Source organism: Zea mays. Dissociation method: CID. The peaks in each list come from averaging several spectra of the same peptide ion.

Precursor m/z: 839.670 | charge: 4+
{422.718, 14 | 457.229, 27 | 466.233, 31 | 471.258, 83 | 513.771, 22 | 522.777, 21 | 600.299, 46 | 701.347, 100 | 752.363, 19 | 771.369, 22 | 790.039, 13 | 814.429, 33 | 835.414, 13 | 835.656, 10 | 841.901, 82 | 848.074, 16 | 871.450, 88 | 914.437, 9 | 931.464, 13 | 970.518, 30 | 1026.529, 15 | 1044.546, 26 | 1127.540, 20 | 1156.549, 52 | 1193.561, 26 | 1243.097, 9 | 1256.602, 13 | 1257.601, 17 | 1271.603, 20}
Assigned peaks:
471.258 y4+
600.299 y5+
701.347 y6+
814.429 y7+
871.450 y8+
970.518 y9+
1156.549 y21++
771.369 y21+++
1256.602 y23++
422.718 b7++
931.464 b8+
466.233 b8++
1044.546 b9+
522.777 b9++
752.363 b20+++
1193.561 b21++
1243.097 b22++
1271.603 b23++
848.074 b23+++
914.437 b8-NH3+
457.229 b8-H2O++
1026.529 b9-H2O+
513.771 b9-H2O++
835.414 precursor-NH3++++
835.656 precursor-NH3++++ 13C
Peptide call: DHILN[+0.9840]HLSIPAAC[+57.0215]FTHPEISMVGLTEPQAR - 90%
Mods: deamidation on N5 and carbamidomethylation on C13
Chemical formula: C147H231N41O45S2
Calculated mass: 3354.6489 Da
Residues the ladder does not order: D1-L7, P10-S20, P27-R30